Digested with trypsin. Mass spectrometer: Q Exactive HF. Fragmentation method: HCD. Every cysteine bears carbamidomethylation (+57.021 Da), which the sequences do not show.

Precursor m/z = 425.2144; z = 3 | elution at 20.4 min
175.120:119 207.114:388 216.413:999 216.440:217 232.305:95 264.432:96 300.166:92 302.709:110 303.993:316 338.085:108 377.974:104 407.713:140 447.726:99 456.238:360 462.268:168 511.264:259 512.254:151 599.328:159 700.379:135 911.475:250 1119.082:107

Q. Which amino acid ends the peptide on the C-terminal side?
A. R = arginine.

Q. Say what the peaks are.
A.
a2+ 207.114
y8++ 456.238
y9-H2O++ 511.264
y8+ 911.475
y4+ 462.268
y5+ 599.328
y7++ 407.713
y6+ 700.379
y1+ 175.120
y8-NH3++ 447.726
y5++ 300.166

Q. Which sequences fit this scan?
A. YAQPNTHSSIR - 99%